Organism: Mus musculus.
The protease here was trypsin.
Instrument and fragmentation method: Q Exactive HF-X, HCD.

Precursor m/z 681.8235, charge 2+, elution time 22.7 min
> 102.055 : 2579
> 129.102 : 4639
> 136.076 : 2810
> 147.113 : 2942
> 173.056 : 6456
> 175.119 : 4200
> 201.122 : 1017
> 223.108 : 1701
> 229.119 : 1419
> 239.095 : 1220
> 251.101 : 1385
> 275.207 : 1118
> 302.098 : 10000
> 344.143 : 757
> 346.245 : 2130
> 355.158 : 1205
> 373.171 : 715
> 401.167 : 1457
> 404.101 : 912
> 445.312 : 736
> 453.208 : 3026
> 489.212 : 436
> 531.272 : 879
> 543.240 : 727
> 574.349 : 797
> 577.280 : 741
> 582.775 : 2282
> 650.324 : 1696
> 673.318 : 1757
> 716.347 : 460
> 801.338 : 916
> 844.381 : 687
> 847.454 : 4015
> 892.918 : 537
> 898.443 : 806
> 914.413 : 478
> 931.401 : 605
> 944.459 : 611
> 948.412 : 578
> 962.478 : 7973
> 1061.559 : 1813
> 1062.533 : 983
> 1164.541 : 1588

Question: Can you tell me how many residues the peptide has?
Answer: The peptide is 13 residues long.

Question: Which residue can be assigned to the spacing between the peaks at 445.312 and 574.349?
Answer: gap=129.037; residue=glutamate (E); residue mass=129.043

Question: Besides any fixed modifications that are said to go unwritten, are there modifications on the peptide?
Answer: No, there is none to report.

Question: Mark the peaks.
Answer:
y1: 147.113
y2: 275.207
y3: 346.245
y4: 445.312
y5: 574.349
y8: 847.454
y9: 962.478
y10: 1061.559
y10 2+: 531.272
b2: 173.056
b3: 302.098
b4: 401.167
y1-H2O: 129.102
y9-H2O: 944.459
a4: 373.171
p-NH3 2+: 673.318
internal EV-CO: 201.122
internal EV: 229.119
internal DEV: 344.143
imm. E: 102.055

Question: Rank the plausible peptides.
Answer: GDEVDGTDEVAKK
Conf.: 0.99

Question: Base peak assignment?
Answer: m/z 302.098 is identified as b3, representing the first 3 residues (GDE), charge 1+.

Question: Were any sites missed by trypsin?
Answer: Number missed: 1, directly after K12.

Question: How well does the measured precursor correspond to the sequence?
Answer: The expected m/z is 681.8228, making the error +1.0 ppm.